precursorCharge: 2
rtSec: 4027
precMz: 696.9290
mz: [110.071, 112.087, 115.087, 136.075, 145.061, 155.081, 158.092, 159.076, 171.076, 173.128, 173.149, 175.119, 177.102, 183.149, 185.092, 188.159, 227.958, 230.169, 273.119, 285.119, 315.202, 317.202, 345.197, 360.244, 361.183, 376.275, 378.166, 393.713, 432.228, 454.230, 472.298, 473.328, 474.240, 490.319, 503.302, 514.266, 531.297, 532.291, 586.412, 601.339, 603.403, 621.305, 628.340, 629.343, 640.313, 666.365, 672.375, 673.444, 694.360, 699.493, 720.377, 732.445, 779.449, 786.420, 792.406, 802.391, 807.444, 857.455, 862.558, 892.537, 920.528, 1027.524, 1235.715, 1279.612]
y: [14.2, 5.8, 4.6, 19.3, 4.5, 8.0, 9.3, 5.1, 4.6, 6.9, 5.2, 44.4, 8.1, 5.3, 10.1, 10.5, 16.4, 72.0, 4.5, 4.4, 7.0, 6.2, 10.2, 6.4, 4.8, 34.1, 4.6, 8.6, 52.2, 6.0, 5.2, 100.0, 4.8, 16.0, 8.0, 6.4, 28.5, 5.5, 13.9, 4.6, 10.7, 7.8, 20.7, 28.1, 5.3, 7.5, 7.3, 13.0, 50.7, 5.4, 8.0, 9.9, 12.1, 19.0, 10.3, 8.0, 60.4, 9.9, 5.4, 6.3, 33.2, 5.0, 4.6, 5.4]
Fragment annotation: 376.275 -> y1, 473.328 -> y2, 586.412 -> y3, 699.493 -> y4, 862.558 -> y5, 317.202 -> b1, 432.228 -> b2, 531.297 -> b3, 694.360 -> b4, 807.444 -> b5, 920.528 -> b6, 503.302 -> a3, 666.365 -> a4, 779.449 -> a5, 892.537 -> a6, 378.166 -> int DVY, 136.075 -> imm(Y), 230.169 -> intact tag
Top hit: [+229.1629]-SDVYLLPK[+229.1629]
Match confidence: near certain, 99%
Other contenders: none close
Chemical formula: C60[13C]8H111N11[15N]2O17 | Calculated monoisotopic mass: 1391.8430 Da | Intensity explained: 55% | Order taken from the database: none

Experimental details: Organism of origin: Drosophila melanogaster. The sample: material: embryos; time: 18-24 h after egg laying; extract: anti-HA immunoprecipitation; mixed conditions: BRWD3-HA IP and Oregon-R control IP, 3 replicates each. Digestion: trypsin. The instrument in this experiment was Orbitrap Fusion; ions were fragmented by HCD.